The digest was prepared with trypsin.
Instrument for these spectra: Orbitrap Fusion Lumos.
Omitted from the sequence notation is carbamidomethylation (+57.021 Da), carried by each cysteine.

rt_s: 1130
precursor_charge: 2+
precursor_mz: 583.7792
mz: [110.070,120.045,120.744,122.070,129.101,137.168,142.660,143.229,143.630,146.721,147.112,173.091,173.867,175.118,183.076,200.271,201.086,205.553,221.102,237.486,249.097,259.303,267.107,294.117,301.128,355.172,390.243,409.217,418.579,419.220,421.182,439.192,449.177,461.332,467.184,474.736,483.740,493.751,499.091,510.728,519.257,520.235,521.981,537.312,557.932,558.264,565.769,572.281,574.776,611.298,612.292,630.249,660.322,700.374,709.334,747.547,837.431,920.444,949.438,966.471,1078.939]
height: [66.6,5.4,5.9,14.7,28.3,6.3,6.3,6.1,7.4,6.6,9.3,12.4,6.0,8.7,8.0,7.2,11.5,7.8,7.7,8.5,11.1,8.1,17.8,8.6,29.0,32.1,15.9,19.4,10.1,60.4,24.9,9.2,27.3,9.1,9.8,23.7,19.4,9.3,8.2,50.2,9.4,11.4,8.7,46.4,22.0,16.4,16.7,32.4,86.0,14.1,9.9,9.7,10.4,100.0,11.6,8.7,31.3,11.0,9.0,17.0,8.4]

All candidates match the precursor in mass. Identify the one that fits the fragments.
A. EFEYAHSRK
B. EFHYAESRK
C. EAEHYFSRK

The answer is C, EAEHYFSRK.

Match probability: 99%
Marked peaks: 110.070 immonium H | 129.101 y1-H2O+ | 147.112 y1+ | 173.091 a2+ | 183.076 b2-H2O+ | 201.086 b2+ | 249.097 EH-H2O internal | 267.107 EH internal | 301.128 HY internal | 390.243 y3+ | 419.220 y6++ | 439.192 a4+ | 449.177 b4-H2O+ | 467.184 b4+ | 474.736 y7-H2O++ | 483.740 y7++ | 510.728 b8++ | 519.257 y8++ | 537.312 y4+ | 574.776 precursor-H2O++ | 630.249 b5+ | 700.374 y5+ | 837.431 y6+ | 949.438 y7-NH3+ | 966.471 y7+